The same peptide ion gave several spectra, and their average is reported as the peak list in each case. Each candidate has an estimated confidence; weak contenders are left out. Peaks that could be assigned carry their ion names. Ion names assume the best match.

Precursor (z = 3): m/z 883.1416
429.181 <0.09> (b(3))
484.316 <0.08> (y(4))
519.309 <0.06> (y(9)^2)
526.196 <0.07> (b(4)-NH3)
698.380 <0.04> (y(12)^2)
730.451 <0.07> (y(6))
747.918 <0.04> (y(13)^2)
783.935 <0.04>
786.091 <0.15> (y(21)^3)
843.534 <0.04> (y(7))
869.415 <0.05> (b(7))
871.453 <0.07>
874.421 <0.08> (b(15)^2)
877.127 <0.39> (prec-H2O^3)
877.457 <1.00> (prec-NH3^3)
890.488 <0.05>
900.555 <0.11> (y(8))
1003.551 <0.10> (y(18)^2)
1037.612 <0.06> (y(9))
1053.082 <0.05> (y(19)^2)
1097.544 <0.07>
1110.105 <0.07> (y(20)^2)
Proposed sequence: QYHNVNINVAVQTEHGLFVPVIR, very high
Modifications: none
Elemental formula: C120H187N35O33

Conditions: Sample: Zea mays. The data were collected using CID fragmentation.